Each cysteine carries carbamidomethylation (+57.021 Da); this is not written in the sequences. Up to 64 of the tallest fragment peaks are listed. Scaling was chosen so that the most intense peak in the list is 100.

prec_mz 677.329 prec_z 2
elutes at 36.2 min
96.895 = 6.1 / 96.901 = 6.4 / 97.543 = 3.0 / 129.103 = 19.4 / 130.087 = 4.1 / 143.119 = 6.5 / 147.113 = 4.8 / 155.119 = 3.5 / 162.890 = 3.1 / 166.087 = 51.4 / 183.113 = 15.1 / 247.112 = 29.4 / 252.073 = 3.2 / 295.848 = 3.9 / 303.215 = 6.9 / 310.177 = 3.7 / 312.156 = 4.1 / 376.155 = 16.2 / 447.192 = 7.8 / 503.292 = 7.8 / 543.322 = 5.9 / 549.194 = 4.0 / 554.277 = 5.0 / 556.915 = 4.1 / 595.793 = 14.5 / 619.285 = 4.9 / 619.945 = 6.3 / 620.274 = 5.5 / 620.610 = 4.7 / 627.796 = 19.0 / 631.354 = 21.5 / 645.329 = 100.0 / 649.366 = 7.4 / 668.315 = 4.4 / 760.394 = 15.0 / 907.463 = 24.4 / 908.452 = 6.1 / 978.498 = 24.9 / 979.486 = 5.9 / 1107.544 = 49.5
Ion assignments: 147.113 = y1 +K; 303.215 = y2 +R; 503.292 = y4 +AE; 631.354 = y5 +Q; 760.394 = y6 +E; 907.463 = y7 +F; 978.498 = y8 +A; 1107.544 = y9 +E; 554.277 = y9++; 627.796 = y10++ +M(+15.99); 247.112 = b2 +VM(+15.99); 376.155 = b3 +E; 447.192 = b4 +A; 129.103 = y1-H2O; 130.087 = y1-NH3; 595.793 = y10-CH4SO++; 619.285 = y10-NH3++; 183.113 = b2-CH4SO; 312.156 = b3-CH4SO; 645.329 = p-CH4SO++
Matches:
  VM(+15.99)EAFEQAERK (almost certain, 99%)
Modifications: oxidation on M2
Elemental formula: C57H92N16O20S
Theoretical neutral mass: 1352.6395 Da
Bond coverage: 9 of 10
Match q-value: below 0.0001

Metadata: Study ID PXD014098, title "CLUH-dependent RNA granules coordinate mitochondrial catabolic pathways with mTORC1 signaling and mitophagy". The sample under study is from Mus musculus. Recorded for this sample: material: primary hepatocytes; genotype: liver-specific Cluh knockout. The sample was digested using trypsin. The instrument was Q Exactive, and the fragmentation method was HCD.